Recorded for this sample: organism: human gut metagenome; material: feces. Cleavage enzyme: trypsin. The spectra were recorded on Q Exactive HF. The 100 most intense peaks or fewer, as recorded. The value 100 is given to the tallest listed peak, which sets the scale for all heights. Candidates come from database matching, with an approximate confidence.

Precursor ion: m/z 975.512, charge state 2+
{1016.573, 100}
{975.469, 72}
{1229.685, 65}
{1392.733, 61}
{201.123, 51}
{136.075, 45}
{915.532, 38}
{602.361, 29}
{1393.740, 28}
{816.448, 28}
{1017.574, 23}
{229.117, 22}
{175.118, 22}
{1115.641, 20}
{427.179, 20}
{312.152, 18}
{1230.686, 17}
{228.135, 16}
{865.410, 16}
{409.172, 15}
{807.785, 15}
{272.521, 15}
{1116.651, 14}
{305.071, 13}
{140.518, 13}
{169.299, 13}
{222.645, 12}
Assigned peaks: y1 +R = 175.118 | y5 = 602.361 | y7 +VD = 816.448 | y8 +V = 915.532 | y9 +T = 1016.573 | y10 +V = 1115.641 | y11 +N = 1229.685 | y12 +Y = 1392.733 | b2 +EV = 229.117 | b4-H2O = 427.179 | a2 = 201.123 | Imm-Y = 136.075 | y9 iso1 = 1017.574 | y10 iso1 = 1116.651 | y11 iso1 = 1230.686 | y12 iso1 = 1393.740
Top hit: EVESLYNVTVVDVNTIR (99%)
Modifications: none
Monoisotopic mass: 1949.0106 Da
Share of listed intensity explained: 73%
Bond coverage: 9 of 16
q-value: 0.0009
Observed mass: 1949.009 Da